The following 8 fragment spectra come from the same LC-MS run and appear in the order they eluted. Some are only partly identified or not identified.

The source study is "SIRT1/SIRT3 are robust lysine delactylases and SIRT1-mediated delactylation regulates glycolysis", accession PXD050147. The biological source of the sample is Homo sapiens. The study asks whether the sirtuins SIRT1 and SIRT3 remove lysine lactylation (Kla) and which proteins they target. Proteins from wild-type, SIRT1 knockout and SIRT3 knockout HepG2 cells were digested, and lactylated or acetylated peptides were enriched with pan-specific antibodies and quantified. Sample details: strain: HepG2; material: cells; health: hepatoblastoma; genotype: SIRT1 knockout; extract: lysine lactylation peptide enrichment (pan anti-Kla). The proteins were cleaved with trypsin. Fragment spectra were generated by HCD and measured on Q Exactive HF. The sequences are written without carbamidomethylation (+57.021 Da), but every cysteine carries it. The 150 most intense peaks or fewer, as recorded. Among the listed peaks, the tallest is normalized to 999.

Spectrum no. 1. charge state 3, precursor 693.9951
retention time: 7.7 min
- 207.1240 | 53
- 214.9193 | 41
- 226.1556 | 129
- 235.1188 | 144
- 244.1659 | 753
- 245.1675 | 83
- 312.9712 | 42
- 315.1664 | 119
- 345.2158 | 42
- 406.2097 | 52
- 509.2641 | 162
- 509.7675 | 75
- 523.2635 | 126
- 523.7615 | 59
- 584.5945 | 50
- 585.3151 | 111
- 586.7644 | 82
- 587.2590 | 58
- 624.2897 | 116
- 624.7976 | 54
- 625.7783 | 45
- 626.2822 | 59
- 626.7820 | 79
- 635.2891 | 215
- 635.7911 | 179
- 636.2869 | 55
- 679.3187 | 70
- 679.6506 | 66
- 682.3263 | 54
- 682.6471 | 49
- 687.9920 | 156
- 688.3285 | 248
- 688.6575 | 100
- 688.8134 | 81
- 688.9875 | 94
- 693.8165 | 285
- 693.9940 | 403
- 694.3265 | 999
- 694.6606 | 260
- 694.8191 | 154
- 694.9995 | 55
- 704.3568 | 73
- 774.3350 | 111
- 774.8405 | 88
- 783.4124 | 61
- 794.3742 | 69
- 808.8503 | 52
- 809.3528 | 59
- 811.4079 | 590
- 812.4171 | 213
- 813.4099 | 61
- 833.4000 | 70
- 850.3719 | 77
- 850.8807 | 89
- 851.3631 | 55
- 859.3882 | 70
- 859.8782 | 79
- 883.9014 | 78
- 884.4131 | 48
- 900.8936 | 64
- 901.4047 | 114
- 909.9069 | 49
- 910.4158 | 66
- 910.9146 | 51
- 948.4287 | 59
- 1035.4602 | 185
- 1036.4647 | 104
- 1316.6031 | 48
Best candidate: NK[Lactyl]NRPEPHSDENGSTTPK, 85%
Monoisotopic mass: 2078.9617 Da; Residues whose order the peaks leave open: N1-K2, N3-R4, P5-E6, N12-T15, P17-K18
Peak identities: [(244.1659, "y2 +PK"), (345.2158, "y3 +T"), (704.3568, "y7"), (833.4000, "y8 +E"), (948.4287, "y9 +D"), (1035.4602, "y10 +S"), (586.7644, "y11++ +H"), (635.2891, "y12++ +P"), (315.1664, "b2 +NK[Lactyl]"), (585.3151, "b4 +NR"), (811.4079, "b6 +PE"), (406.2097, "b6++"), (523.2635, "b8++ +PH"), (624.2897, "b10++ +SD"), (688.8134, "b11++ +E"), (226.1556, "y2-H2O"), (626.2822, "y12-H2O++"), (626.7820, "y12-NH3++"), (794.3742, "b6-NH3"), (808.8503, "b14-H2O++"), (809.3528, "b14-NH3++"), (859.3882, "b15-H2O++"), (859.8782, "b15-NH3++"), (909.9069, "b16-H2O++"), (783.4124, "a6"), (687.9920, "prec-H2O+++"), (693.9940, "prec+++"), (207.1240, "int PH-CO"), (235.1188, "int PH"), (245.1675, "y2 13C"), (523.7615, "b8++ 13C"), (635.7911, "y12++ 13C"), (636.2869, "y12++ 13C2"), (688.3285, "prec-H2O+++ 13C"), (688.6575, "prec-H2O+++ 13C2"), (688.9875, "prec-H2O+++ 13C3"), (812.4171, "b6 13C"), (910.4158, "b16-H2O++ 13C"), (910.9146, "b16-H2O++ 13C2"), (1036.4647, "y10 13C")]

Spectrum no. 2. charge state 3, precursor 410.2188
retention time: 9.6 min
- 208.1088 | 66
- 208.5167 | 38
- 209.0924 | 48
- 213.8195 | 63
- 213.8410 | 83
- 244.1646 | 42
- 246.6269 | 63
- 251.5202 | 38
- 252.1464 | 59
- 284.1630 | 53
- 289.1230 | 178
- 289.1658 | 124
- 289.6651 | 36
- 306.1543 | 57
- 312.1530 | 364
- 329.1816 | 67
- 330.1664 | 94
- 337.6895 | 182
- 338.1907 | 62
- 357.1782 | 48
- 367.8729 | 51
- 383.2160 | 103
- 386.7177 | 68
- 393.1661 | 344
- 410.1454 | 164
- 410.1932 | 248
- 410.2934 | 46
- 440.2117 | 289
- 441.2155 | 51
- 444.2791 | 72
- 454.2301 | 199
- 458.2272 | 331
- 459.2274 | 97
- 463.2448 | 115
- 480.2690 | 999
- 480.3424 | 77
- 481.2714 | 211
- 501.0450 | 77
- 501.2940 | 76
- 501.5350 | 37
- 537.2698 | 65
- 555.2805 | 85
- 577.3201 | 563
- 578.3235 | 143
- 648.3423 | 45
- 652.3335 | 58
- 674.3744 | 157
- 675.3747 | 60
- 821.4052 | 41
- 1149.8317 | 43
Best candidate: EK[Lactyl]QPPPPAHR, 55%
Peak identities: [(383.2160, "y3 +AHR"), (480.2690, "y4 +P"), (577.3201, "y5 +P"), (289.1658, "y5++"), (674.3744, "y6 +P"), (337.6895, "y6++"), (330.1664, "b2 +EK[Lactyl]"), (458.2272, "b3 +Q"), (555.2805, "b4 +P"), (652.3335, "b5 +P"), (463.2448, "y4-NH3"), (329.1816, "y6-NH3++"), (312.1530, "b2-H2O"), (440.2117, "b3-H2O"), (537.2698, "b4-H2O"), (306.1543, "int PAH"), (289.6651, "y5++ 13C"), (338.1907, "y6++ 13C"), (441.2155, "b3-H2O 13C"), (459.2274, "b3 13C"), (481.2714, "y4 13C"), (578.3235, "y5 13C"), (675.3747, "y6 13C")]

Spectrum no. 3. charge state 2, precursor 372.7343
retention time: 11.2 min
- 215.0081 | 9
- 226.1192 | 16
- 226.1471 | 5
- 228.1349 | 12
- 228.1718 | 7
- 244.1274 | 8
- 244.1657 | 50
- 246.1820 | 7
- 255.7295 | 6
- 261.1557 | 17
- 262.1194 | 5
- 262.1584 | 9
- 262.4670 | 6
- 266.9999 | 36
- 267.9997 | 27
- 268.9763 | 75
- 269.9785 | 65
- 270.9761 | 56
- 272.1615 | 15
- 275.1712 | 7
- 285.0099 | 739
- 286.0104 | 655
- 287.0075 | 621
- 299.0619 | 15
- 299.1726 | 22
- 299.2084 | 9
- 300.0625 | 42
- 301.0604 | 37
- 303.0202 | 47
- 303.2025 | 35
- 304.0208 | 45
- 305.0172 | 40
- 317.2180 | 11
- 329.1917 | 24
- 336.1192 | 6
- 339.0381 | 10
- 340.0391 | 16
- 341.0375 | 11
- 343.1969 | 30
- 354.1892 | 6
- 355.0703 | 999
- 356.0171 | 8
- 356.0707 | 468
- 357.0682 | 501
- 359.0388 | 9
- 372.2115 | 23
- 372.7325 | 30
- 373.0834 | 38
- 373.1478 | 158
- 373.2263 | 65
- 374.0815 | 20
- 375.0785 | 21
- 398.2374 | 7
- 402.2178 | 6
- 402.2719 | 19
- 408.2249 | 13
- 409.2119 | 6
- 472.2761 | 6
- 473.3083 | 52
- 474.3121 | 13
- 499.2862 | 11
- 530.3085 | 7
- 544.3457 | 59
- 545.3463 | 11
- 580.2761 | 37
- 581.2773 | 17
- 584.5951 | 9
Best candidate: K[Lactyl]AAVGVK, 40%
Peak identities: [(246.1820, "y2 +VK"), (303.2025, "y3 +G"), (402.2719, "y4 +V"), (473.3083, "y5 +A"), (544.3457, "y6 +A"), (272.1615, "b2 +K[Lactyl]A"), (343.1969, "b3 +A"), (499.2862, "b5 +VG"), (228.1718, "y2-H2O"), (244.1657, "a2"), (372.7325, "prec++"), (474.3121, "y5 13C"), (545.3463, "y6 13C")]

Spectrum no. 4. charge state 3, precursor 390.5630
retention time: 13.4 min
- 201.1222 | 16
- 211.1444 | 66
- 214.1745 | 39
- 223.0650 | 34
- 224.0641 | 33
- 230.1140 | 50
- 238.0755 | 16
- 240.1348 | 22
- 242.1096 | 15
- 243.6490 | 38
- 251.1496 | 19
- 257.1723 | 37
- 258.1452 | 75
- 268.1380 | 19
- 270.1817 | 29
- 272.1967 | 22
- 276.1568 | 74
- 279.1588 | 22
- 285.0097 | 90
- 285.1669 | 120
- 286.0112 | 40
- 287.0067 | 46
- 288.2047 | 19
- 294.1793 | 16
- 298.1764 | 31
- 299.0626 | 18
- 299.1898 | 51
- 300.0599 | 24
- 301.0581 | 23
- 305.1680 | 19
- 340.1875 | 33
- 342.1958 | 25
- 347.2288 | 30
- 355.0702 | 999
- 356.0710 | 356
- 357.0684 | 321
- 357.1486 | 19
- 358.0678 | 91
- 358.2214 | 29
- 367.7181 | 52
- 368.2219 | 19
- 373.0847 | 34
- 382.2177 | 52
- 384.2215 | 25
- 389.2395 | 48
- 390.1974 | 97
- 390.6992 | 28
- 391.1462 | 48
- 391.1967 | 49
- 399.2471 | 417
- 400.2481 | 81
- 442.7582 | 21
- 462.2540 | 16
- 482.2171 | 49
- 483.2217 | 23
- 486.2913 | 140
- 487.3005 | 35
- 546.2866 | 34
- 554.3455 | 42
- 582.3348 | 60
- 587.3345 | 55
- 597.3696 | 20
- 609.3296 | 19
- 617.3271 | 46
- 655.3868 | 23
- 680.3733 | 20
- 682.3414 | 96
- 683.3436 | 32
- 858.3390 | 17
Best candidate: RQPK[Lactyl]TPLEK with an M+1 precursor, 90%
Monoisotopic mass: 1167.6612 Da; Residues whose order the peaks leave open: R1-Q2, P6-L7, E8-K9
Peak identities: [(276.1568, "y2 +EK"), (486.2913, "y4 +PL"), (243.6490, "y4++"), (587.3345, "y5 +T"), (442.7582, "y7++ +PK[Lactyl]"), (285.1669, "b2 +RQ"), (382.2177, "b3 +P"), (582.3348, "b4 +K[Lactyl]"), (342.1958, "b5++ +T"), (258.1452, "y2-H2O"), (268.1380, "b2-NH3"), (257.1723, "a2"), (384.2215, "prec-H2O+++"), (340.1875, "int PLE")]

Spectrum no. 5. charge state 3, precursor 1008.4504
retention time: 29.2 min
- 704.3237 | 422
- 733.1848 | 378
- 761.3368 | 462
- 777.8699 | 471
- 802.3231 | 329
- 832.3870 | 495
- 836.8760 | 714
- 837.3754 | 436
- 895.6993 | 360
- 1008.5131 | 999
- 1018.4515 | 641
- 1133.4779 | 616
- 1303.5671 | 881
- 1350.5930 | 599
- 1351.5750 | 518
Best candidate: GPPHSK[Lactyl]SGGGTGEEPGSQGLN[Deamidated]GEAGPEDSTR with an M+1 precursor, 40%
Peak identities: [(704.3237, "y6"), (761.3368, "y7 +G"), (832.3870, "y8 +A"), (1018.4515, "y10 +GE"), (1133.4779, "y11 +N[Deamidated]"), (1303.5671, "y13 +GL"), (836.8760, "y17++"), (1350.5930, "b14"), (837.3754, "y17++ 13C")]

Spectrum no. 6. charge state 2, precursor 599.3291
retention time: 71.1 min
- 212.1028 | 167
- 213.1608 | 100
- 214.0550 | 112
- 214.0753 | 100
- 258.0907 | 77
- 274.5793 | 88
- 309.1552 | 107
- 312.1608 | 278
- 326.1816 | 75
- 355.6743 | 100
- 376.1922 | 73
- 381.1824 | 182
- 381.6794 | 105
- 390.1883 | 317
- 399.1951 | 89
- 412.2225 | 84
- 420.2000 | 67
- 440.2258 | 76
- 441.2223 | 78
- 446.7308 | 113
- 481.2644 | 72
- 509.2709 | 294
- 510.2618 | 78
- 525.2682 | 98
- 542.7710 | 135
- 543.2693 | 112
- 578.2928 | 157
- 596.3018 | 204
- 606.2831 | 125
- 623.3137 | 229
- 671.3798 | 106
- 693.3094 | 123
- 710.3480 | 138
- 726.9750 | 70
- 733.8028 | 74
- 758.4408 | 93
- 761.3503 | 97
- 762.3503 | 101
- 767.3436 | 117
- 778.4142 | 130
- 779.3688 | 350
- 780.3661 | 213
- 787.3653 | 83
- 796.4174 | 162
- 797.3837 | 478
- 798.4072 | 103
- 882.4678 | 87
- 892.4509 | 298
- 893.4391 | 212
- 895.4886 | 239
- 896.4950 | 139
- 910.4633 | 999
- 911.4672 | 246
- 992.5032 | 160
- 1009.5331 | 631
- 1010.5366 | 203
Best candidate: NPPGGK[Lactyl]SSLVLG, 75%
Peak identities: [(212.1028, "b2 +NP"), (309.1552, "b3 +P"), (623.3137, "b6 +GGK[Lactyl]"), (312.1608, "b6++"), (710.3480, "b7 +S"), (355.6743, "b7++"), (797.3837, "b8 +S"), (399.1951, "b8++"), (910.4633, "b9 +L"), (1009.5331, "b10 +V"), (606.2831, "b6-NH3"), (779.3688, "b8-H2O"), (390.1883, "b8-H2O++"), (892.4509, "b9-H2O"), (893.4391, "b9-NH3"), (446.7308, "b9-H2O++"), (992.5032, "b10-NH3"), (882.4678, "a9"), (213.1608, "int LV"), (412.2225, "int PGGK[Lactyl]"), (509.2709, "int PPGGK[Lactyl]"), (596.3018, "int PPGGK[Lactyl]S"), (780.3661, "b8-H2O 13C"), (911.4672, "b9 13C"), (1010.5366, "b10 13C")]

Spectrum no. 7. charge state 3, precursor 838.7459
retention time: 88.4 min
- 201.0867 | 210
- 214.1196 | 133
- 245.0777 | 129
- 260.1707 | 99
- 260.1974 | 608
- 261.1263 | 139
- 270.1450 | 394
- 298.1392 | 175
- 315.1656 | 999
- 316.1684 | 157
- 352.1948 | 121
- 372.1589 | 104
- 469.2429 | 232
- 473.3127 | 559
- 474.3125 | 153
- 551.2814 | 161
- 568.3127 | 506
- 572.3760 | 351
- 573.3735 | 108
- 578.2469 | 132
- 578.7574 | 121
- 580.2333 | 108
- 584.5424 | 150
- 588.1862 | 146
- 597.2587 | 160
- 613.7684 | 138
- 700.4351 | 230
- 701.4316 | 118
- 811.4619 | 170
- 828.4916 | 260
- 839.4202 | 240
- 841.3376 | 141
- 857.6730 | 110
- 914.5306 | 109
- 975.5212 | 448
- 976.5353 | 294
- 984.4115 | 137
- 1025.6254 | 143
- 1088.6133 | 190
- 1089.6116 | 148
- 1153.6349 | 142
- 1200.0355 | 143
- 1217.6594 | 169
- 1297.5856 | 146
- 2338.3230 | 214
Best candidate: K[Lactyl]NPGVGNGDDEAAELM[Oxidation]QQVNVLK, 75%
Peak identities: [(260.1974, "y2 +LK"), (473.3127, "y4 +NV"), (572.3760, "y5 +V"), (700.4351, "y6 +Q"), (828.4916, "y7 +Q"), (975.5212, "y8 +M[Oxidation]"), (1088.6133, "y9 +L"), (1217.6594, "y10 +E"), (315.1656, "b2 +K[Lactyl]N"), (469.2429, "b4 +PG"), (568.3127, "b5 +V"), (578.2469, "b11++"), (613.7684, "b12++ +A"), (1297.5856, "b13 +A"), (811.4619, "y7-NH3"), (298.1392, "b2-NH3"), (551.2814, "b5-NH3"), (201.0867, "int EA"), (214.1196, "int VN"), (245.0777, "int DE"), (261.1263, "int LM[Oxidation]"), (316.1684, "b2 13C"), (474.3125, "y4 13C"), (1089.6116, "y9 13C")]

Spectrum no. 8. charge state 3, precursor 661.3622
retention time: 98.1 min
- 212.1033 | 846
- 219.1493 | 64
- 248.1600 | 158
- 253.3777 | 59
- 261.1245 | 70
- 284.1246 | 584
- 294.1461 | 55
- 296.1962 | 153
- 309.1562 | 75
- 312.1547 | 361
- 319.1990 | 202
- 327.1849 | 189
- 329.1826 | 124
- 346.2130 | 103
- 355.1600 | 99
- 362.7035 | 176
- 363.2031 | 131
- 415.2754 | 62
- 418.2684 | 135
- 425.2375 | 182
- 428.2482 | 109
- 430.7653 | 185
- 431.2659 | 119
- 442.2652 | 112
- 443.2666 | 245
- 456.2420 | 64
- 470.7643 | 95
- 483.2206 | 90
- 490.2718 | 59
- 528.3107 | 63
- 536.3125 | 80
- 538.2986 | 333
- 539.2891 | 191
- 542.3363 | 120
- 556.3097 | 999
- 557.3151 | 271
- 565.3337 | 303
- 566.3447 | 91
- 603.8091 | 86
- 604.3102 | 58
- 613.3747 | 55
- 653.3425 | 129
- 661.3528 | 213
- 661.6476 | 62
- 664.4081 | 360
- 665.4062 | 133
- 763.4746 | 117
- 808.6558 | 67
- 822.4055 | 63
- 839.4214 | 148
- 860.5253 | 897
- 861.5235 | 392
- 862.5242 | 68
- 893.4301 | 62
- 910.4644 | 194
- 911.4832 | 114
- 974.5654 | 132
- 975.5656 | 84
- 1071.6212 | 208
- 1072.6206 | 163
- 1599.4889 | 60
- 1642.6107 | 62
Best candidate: QK[Lactyl]LNPADAPNPVVFVATK with an M+1 precursor, 90%
Monoisotopic mass: 1980.0680 Da; Residues whose order the peaks leave open: Q1-K2, T17-K18
Peak identities: [(248.1600, "y2 +TK"), (319.1990, "y3 +A"), (418.2684, "y4 +V"), (565.3337, "y5 +F"), (664.4081, "y6 +V"), (763.4746, "y7 +V"), (860.5253, "y8 +P"), (430.7653, "y8++"), (974.5654, "y9 +N"), (1071.6212, "y10 +P"), (536.3125, "y10++"), (329.1826, "b2 +QK[Lactyl]"), (442.2652, "b3 +L"), (556.3097, "b4 +N"), (327.1849, "b5++ +P"), (362.7035, "b6++ +A"), (839.4214, "b7 +D"), (910.4644, "b8 +A"), (312.1547, "b2-NH3"), (425.2375, "b3-NH3"), (538.2986, "b4-H2O"), (539.2891, "b4-NH3"), (822.4055, "b7-NH3"), (893.4301, "b8-NH3"), (528.3107, "a4"), (212.1033, "int NP"), (284.1246, "int PAD"), (296.1962, "int PVV"), (309.1562, "int PNP"), (346.2130, "int VVF"), (355.1600, "int PADA"), (428.2482, "int K[Lactyl]LN"), (443.2666, "int PVVF"), (542.3363, "int PVVFV"), (613.3747, "int PVVFVA"), (363.2031, "b6++ 13C"), (431.2659, "y8++ 13C"), (557.3151, "b4 13C"), (665.4062, "y6 13C"), (861.5235, "y8 13C"), (862.5242, "y8 13C2"), (975.5656, "y9 13C"), (1072.6206, "y10 13C")]